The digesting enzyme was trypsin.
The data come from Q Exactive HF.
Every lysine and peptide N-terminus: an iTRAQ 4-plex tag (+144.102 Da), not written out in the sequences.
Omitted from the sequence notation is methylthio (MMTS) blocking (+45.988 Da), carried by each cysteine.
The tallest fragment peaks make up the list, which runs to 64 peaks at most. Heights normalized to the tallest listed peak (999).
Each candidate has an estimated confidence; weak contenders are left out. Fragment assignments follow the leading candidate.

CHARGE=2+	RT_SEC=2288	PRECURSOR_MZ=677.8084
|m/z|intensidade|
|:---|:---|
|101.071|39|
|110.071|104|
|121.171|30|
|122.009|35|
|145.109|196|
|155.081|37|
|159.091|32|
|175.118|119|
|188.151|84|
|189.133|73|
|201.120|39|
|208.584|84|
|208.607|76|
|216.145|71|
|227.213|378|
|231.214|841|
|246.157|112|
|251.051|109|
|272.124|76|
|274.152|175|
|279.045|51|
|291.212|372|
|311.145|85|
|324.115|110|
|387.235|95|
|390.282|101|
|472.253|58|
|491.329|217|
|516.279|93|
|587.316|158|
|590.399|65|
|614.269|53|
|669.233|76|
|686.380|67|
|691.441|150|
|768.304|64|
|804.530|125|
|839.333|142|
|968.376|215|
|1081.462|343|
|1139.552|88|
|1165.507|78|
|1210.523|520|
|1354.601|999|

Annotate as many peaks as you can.
145.109  tag ion
175.118  y(1)
246.157  a(1)
274.152  b(1)
324.115  y(2)
387.235  b(2)
516.279  b(3)
587.316  b(4)
669.233  y(5)
686.380  b(5)
768.304  y(6)
839.333  y(7)
968.376  y(8)
1081.462  y(9)
1354.601  parent

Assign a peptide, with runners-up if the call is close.
ELEAVSEECR
Estimated confidence: 0.99

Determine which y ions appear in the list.
y1, y2, y5, y6, y7, y8 and y9.

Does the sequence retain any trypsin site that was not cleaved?
No missed cleavages.

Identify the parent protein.
Bifunctional inhibitor/plant lipid transfer protein/seed storage helical domain-containing protein (A0A1D5UB33, Triticum aestivum), residues 119 to 128.